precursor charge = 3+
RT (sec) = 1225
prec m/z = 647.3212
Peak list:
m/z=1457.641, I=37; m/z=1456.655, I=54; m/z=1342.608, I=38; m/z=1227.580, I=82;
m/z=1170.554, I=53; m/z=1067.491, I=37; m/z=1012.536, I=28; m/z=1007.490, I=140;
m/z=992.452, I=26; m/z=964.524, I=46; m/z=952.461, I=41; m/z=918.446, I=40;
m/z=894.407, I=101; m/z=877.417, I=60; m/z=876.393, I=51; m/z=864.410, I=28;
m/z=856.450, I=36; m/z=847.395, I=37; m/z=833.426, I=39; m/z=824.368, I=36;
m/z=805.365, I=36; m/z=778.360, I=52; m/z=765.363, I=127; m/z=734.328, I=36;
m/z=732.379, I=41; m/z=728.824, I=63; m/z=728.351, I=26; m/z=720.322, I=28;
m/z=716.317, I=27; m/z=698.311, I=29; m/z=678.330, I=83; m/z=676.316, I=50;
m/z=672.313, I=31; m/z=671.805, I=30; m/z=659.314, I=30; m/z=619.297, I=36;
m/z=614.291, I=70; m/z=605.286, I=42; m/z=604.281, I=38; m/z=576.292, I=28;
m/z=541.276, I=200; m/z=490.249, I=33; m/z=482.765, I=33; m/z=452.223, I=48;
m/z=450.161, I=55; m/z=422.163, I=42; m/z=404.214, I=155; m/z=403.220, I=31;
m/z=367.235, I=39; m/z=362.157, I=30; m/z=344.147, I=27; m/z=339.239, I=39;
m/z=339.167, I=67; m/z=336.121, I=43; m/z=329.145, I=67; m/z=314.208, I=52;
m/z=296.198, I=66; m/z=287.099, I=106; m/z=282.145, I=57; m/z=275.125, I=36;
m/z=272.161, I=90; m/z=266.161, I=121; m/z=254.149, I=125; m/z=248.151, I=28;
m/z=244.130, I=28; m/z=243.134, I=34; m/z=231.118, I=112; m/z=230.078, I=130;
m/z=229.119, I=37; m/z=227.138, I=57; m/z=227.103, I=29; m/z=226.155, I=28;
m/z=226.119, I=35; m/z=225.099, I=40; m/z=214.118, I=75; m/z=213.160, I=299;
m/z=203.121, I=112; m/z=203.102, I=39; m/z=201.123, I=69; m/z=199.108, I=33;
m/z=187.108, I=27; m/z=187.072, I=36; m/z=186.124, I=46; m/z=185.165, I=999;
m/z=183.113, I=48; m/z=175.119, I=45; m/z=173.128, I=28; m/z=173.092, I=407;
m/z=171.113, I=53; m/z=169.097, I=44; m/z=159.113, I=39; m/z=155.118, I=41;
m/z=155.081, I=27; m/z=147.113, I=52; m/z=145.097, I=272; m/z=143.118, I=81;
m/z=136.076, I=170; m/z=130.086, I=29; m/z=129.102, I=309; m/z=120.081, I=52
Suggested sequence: LVTAVNDGYLESHHKDAA, high
Modified residues: none; Calculated mass: 1938.9436 Da; Error: -0.9 ppm; Matched intensity: 70%; Bond coverage: 13 of 17; Residues the ladder does not order: L1-V2, K15-A18
Explained peaks:
- 136.076: imm Y
- 143.118: int AV-CO
- 145.097: int TA-CO
- 155.081: int TA-H2O
- 171.113: int AV
- 173.092: int TA
- 173.128: int VT-CO
- 183.113: int VT-H2O
- 185.165: a2
- 186.124: int VN-CO
- 187.072: int DA
- 201.123: int VT
- 213.160: b2
- 214.118: int VN
- 225.099: int SH
- 230.078: int ND
- 243.134: int LE
- 244.130: int KD
- 254.149: int VTA-H2O
- 266.161: int HK
- 272.161: int VTA
- 275.125: int HH
- 287.099: int NDG
- 296.198: b3-H2O
- 314.208: b3
- 329.145: int VND
- 336.121: int DGY
- 344.147: int SHH-H2O
- 362.157: int SHH
- 367.235: b4-H2O
- 403.220: int HHK
- 404.214: y4
- 450.161: int NDGY
- 452.223: int HKDA
- 490.249: int SHHK
- 541.276: y5
- 605.286: y11-H2O++
- 614.291: y11++
- 671.805: y12++
- 672.313: y12++ 13C
- 678.330: y6
- 728.824: y13++
- 765.363: y7
- 778.360: y14++
- 805.365: y15-NH3++
- 864.410: y16++
- 876.393: y8-H2O
- 894.407: y8
- 1007.490: y9
- 1170.554: y10
- 1227.580: y11
- 1342.608: y12
- 1456.655: y13

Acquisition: Conditions of this sample: organism: Alternaria alternata; material: resting conidia. Proteins were subjected to digestion with trypsin. Instrument of acquisition: Q Exactive.